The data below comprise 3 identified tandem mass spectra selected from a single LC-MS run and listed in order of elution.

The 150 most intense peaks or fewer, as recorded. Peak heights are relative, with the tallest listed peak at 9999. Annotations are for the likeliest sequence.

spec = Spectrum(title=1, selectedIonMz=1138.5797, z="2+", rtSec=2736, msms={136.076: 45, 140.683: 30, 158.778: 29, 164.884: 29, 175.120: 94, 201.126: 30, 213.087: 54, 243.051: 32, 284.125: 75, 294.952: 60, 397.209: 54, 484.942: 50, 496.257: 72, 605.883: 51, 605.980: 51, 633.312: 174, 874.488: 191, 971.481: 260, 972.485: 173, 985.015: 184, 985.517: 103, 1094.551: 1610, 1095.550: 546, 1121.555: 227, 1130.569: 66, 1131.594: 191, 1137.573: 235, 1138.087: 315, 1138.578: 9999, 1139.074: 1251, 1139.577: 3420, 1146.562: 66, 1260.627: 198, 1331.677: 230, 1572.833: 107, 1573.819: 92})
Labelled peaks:
175.120 y1 +R
496.257 y4 +SSF
633.312 y5 +H
874.488 y7 +KI
1131.594 y10 +AAD
1260.627 y11 +Q[Deamidated]
1331.677 y12 +A
1572.833 y14 +LQ
985.015 y18²⁺
1138.578 precursor²⁺
284.125 PDA internal
397.209 PDAI internal
136.076 imm Y
985.517 y18²⁺ isotope
1139.074 precursor²⁺ isotope
Best match: GSYPDAILQAQ[Deamidated]AADKIHSSFR (0.90)
Mods: deamidation on Q11 | Source protein: Plasminogen activator inhibitor 2 (SERPINB2, P05120) | Stretches of unproven order: G1-Y3, P4-I7, L8-Q9, A12-D14, K15-I16, S18-F20

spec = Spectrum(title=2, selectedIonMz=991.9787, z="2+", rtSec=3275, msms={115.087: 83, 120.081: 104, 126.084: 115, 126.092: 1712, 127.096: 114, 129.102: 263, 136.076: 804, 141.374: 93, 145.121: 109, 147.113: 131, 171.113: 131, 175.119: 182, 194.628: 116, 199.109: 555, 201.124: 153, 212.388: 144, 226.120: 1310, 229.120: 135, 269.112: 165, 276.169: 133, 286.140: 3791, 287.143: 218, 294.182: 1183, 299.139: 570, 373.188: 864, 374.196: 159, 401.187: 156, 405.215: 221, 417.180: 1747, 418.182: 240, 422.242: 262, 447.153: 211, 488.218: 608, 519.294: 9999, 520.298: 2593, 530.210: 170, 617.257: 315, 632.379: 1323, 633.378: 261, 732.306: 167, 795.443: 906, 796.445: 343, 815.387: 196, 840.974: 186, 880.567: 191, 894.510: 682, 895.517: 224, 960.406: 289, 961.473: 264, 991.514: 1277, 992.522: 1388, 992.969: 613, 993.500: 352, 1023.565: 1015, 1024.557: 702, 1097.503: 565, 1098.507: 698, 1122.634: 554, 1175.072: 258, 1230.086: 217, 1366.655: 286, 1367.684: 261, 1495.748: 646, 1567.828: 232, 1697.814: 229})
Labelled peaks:
147.113 y1 +K
294.182 y2 +F
422.242 y3 +Q
519.294 y4 +P
632.379 y5 +I
795.443 y6 +Y
894.510 y7 +V
1023.565 y8 +E
1122.634 y9 +V
1495.748 y12 +EDE
1697.814 y14 +MA
286.140 b2 +[Acetyl]-DK
417.180 b3 +M
488.218 b4 +A
617.257 b5 +E
960.406 b8 +DEV
129.102 y1-H2O
276.169 y2-H2O
405.215 y3-NH3
269.112 b2-NH3
201.124 EV-CO internal
226.120 PQ internal
229.120 EV internal
373.188 PQF internal
447.153 MAED internal
120.081 imm F
136.076 imm Y
287.143 b2 isotope
418.182 b3 isotope
520.298 y4 isotope
633.378 y5 isotope
796.445 y6 isotope
895.517 y7 isotope
Best match: [Acetyl]-DKMAEDEVEVYIPQFK (0.99)
Mods: acetylation on the N-terminus | Source protein: Plasminogen activator inhibitor 2 (SERPINB2, P05120) | Stretches of unproven order: D1-K2, D6-E7

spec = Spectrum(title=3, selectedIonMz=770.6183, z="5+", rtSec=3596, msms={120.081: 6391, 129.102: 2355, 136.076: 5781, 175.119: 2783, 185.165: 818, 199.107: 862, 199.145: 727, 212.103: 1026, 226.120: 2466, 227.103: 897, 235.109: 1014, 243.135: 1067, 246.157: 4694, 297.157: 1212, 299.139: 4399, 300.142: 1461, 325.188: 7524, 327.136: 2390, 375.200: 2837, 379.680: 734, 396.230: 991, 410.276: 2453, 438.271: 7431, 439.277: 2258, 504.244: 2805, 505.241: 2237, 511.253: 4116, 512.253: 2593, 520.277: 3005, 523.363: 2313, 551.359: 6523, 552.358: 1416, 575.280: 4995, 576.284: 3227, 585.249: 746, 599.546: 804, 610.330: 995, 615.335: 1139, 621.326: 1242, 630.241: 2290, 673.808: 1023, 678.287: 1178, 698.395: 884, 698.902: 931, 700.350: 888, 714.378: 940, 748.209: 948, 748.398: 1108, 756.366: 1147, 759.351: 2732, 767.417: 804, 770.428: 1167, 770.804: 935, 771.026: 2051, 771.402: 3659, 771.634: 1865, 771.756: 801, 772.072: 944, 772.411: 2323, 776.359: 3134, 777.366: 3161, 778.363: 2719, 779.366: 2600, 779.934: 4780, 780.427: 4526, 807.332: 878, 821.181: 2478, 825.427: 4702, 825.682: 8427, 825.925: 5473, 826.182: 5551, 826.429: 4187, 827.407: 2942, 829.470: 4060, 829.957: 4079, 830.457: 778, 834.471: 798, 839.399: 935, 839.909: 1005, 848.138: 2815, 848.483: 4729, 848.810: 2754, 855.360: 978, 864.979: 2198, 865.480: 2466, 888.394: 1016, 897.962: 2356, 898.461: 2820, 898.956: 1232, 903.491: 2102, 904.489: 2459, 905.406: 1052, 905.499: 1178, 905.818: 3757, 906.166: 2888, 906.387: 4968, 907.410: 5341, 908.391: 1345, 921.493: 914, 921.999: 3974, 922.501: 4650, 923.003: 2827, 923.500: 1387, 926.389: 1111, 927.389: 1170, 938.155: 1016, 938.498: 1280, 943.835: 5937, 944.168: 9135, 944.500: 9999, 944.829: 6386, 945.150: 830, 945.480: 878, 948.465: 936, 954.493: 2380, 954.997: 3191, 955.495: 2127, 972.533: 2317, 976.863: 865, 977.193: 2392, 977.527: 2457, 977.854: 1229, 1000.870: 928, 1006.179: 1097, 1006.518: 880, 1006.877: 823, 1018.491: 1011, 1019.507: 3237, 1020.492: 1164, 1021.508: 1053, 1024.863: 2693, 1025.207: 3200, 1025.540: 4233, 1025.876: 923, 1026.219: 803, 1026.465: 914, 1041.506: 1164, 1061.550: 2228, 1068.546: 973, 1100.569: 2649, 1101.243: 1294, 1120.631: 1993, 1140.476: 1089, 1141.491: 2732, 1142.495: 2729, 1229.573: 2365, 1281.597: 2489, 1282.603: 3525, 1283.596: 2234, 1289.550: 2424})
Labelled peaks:
520.277 y4
621.326 y5 +T
1120.631 y9
698.395 y11²⁺ +FK
779.934 y12²⁺ +Y
829.470 y13²⁺ +V
864.979 y14²⁺ +A
921.999 y15²⁺ +N
848.138 y21³⁺
943.835 y24³⁺ +DGD
976.863 y25³⁺ +V
1024.863 y27³⁺ +GS
325.188 b3 +IPN
438.271 b4 +L
551.359 b5 +L
834.471 b8 +PEG
921.493 b9 +S
897.962 b17²⁺
954.493 b18²⁺ +L
129.102 y1-H2O
903.491 b9-H2O
904.489 b9-NH3
410.276 a4
523.363 a5
585.249 PEGSVD internal
120.081 imm F
136.076 imm Y
439.277 b4 isotope
552.358 b5 isotope
698.902 y11²⁺ isotope
865.480 y14²⁺ isotope
898.461 b17²⁺ isotope
898.956 b17²⁺ 2nd isotope
905.499 b9-NH3 isotope
922.501 y15²⁺ isotope
923.003 y15²⁺ 2nd isotope
923.500 y15²⁺ 3rd isotope
944.168 y24³⁺ isotope
944.500 y24³⁺ 2nd isotope
944.829 y24³⁺ 3rd isotope
954.997 b18²⁺ isotope
955.495 b18²⁺ 2nd isotope
977.193 y25³⁺ isotope
977.527 y25³⁺ 2nd isotope
977.854 y25³⁺ 3rd isotope
1025.207 y27³⁺ isotope
1025.540 y27³⁺ 2nd isotope
1025.876 y27³⁺ 3rd isotope
Best match: IPNLLPEGSVDGDTRMVLVNAVYFKGKWKTPFEK (0.99)
Mods: none | Source protein: Plasminogen activator inhibitor 2 (SERPINB2, P05120) | Stretches of unproven order: I1-N3, P6-E7, D11-D13, T14-V17, F24-K25, G26-K29, P31-K34

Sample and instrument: organism=Homo sapiens. Proteolysis: trypsin. Fragmentation method: HCD.